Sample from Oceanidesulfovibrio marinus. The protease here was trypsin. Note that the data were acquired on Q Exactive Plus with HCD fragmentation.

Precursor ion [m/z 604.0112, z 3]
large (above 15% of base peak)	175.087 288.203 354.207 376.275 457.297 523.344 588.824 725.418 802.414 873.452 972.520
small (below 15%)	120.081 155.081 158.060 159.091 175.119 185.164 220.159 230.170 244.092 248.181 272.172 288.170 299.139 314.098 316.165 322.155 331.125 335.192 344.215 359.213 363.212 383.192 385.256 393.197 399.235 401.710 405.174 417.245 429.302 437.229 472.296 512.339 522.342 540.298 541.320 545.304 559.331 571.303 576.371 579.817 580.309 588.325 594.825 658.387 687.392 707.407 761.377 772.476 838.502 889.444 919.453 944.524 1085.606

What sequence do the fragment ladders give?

The precursor is at m/z 604.0112, its charge is 3+, and its neutral mass is 1809.012 Da.

y series, C-terminal residue first, counted from water plus a proton (19.018):
y1 376.275: +357.257 = K(+229.16)
y2 523.344: +147.069 = F
y? 725.418: +202.074 = a gap consistent with A + M, or D + S
y? 838.502: +113.084 = L/I
Remaining mass between the last y ion and MH+: 971.52 = a stretch that the mass alone does not identify

b ions: N-terminus first, starting mass one proton (1.007):
b1 359.213: +358.206 = E with the terminal +229.16
b2 472.296: +113.083 = L/I
b3 559.331: +87.035 = S
b4 687.392: +128.061 = Q
b5 802.414: +115.022 = D
b6 873.452: +71.038 = A
b7 972.520: +99.068 = V
b8 1085.606: +113.086 = L/I
Going from the last b ion to the whole peptide (MH+ minus water): 706.40 = a stretch that the mass alone does not identify

Combined: (tmt)-ELSQDAVL(202.074 Da)FK(tmt). These steps give only the mass of each gap. Read L as L or I.

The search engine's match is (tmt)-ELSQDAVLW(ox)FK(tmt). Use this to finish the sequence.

W(ox) accounts for the 202.074 gap (calc. 202.074).
Calculated mass 1809.008 Da; observed 1809.012 Da.

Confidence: high, 90%
Ions assigned:
y(2) 523.344
b(6) 873.452
y(1) 376.275
b(5) 802.414
y(3) 725.418
b(7) 972.520
y(4) 838.502
y(3)-H2O 707.407
b(2) 472.296
tag ion 230.170
b(3) 559.331
b(8) 1085.606
b(1) 359.213
y(3)(2+) 363.212
immonium F 120.081
b(4) 687.392
b(3)-H2O 541.320
immonium W 159.091
internal SQD 331.125
a(7) 944.524